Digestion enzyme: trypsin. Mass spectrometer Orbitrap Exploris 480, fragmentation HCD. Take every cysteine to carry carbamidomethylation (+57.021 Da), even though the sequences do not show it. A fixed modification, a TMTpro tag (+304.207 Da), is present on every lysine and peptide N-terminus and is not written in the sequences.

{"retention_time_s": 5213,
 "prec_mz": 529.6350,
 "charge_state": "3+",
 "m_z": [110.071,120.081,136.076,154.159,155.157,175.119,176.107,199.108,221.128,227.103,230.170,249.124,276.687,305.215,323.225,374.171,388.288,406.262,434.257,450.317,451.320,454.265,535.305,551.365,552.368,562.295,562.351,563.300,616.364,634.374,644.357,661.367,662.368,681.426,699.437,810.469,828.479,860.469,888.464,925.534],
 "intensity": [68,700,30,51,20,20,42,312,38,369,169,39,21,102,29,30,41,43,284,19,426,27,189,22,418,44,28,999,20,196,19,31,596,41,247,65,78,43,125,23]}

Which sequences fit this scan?
EEVPEFTK
Estimated confidence: near certain

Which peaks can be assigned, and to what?
y1	451.32
y2	552.37
y2++	276.69
y3	699.44
y4	828.48
y5	925.53
b1	434.26
b2	563.30
b3	662.37
b5	888.46
y3-H2O	681.43
y4-H2O	810.47
y5-H2O++	454.27
b3-H2O	644.36
a1	406.26
a2	535.31
a3	634.37
a5	860.47
internal PE-CO	199.11
internal FT-CO	221.13
internal PE	227.10
internal FT	249.12
internal PEF	374.17
imm F	120.08
tag ion	305.22

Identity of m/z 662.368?
Assignment for m/z 662.368: b3, i.e. the first 3 residues (EEV), charge 1+.

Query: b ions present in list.
b1, b2, b3 and b5.

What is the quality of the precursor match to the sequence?
Theory gives m/z 529.6356; the error is then -1.1 ppm.